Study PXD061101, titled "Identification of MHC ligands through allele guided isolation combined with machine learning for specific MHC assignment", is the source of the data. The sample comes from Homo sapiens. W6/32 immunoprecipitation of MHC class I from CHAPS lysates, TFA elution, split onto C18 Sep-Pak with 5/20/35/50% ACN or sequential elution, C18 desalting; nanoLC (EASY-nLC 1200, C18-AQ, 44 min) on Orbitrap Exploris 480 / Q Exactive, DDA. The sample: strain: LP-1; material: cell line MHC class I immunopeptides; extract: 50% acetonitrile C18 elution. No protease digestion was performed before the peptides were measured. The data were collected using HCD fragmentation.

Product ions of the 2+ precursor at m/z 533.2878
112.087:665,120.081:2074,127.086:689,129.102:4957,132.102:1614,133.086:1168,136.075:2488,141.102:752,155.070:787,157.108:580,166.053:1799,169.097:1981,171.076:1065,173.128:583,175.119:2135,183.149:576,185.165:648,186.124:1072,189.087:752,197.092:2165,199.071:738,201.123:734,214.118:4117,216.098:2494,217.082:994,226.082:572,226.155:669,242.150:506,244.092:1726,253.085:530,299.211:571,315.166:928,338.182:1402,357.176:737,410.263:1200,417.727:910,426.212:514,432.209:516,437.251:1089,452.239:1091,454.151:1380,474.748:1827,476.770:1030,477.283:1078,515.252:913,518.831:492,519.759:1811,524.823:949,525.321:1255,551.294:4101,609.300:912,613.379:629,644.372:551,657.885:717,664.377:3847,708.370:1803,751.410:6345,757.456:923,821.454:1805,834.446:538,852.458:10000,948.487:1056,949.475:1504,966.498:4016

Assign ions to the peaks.
y1+ +R (175.119), y2+ +Y (338.182), y3+ +V (437.251), y4+ +N (551.294), y5+ +L (664.377), y6+ +S (751.410), y7+ +T (852.458), y8+ +N (966.498), b2+ +VN (214.118), b3+ +T (315.166), y1-H2O+ (157.108), y7-H2O+ (834.446), y7-H2O++ (417.727), y8-H2O+ (948.487), y8-NH3+ (949.475), y8-H2O++ (474.748), b2-NH3+ (197.092), a2+ (186.124), TS-H2O internal (171.076), SL-CO internal (173.128), TS internal (189.087), SL internal (201.123), NT internal (216.098), Imm-R-NH3 (112.087), Imm-Y (136.075)

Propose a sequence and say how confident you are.
VNTSLNVYR (0.99)

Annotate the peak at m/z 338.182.
The ion y2+ gives the peak at m/z 338.182; it corresponds to the last 2 residues (YR), charge 1+.